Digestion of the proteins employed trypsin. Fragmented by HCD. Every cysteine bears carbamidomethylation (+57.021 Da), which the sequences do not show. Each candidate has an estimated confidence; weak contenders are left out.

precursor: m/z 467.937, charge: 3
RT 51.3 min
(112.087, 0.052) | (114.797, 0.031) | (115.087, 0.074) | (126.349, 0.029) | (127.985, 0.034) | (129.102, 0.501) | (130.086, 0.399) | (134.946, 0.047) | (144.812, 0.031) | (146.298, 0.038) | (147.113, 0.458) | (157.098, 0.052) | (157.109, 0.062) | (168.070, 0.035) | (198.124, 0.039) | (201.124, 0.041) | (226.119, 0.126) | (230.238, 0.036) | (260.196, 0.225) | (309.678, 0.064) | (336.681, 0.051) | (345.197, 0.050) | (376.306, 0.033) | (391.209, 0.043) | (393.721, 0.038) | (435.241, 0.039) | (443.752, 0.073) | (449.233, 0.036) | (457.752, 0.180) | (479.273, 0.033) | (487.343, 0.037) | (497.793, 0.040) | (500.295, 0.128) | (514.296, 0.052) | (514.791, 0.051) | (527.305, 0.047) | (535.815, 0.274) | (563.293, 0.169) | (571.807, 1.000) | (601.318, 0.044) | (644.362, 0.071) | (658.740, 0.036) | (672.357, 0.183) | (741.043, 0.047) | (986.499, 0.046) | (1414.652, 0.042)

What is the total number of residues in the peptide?
Residue count: 12.

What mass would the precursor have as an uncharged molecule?
Neutral mass = 3 × (m/z − 1.00728) = 1400.789 Da.

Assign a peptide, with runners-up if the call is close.
1) RSFARAPQLDLK (prob. 99%)

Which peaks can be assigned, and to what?
112.087 immonium R-NH3
129.102 y1-H2O
130.086 y1-NH3
147.113 y1
198.124 PQ-CO internal
226.119 PQ internal
260.196 y2
309.678 b5(2+)
336.681 b6-NH3(2+)
345.197 b6(2+)
391.209 b3
393.721 b7(2+)
449.233 b8-NH3(2+)
457.752 b8(2+)
497.793 y9-NH3(2+)
514.296 b9(2+)
563.293 b10-NH3(2+)
571.807 b10(2+)
601.318 b5-NH3
672.357 b6-NH3